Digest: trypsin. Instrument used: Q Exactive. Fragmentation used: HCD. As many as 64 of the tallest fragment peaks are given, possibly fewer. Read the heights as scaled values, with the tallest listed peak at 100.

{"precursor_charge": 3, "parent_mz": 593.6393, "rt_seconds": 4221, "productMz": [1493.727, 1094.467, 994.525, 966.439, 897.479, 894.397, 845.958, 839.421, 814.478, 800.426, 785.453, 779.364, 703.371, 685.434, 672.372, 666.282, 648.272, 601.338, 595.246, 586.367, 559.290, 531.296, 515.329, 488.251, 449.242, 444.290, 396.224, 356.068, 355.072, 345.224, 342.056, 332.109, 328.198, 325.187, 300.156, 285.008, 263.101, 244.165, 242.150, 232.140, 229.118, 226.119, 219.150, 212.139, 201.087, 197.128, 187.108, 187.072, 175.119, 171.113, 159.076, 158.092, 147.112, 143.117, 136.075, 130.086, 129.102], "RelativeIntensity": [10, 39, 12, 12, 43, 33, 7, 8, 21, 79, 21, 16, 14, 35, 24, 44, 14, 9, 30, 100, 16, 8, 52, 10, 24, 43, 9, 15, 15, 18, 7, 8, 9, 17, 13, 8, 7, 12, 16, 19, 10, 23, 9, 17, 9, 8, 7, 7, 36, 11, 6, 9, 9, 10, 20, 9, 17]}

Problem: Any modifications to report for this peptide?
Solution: Nope.

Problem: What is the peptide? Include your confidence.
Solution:
* HTGPSDALDAEVAAVIGR (99%)

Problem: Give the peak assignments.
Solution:
mz,ion
143.12,internal VA-CO
158.09,y1-NH3
159.08,internal TG
171.11,internal VA
175.12,y1
187.07,internal DA
201.09,internal AE
229.12,internal LD
232.14,y2
242.15,internal VAA
300.16,internal DAL
328.20,y3-NH3
345.22,y3
444.29,y4
515.33,y5
586.37,y6
595.25,b6
648.27,b7-H2O
666.28,b7
685.43,y7
779.36,b8
814.48,y8
894.40,b9
1094.47,b11

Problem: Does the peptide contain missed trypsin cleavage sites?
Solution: None present.

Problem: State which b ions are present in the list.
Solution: b6, b7, b8, b9 and b11.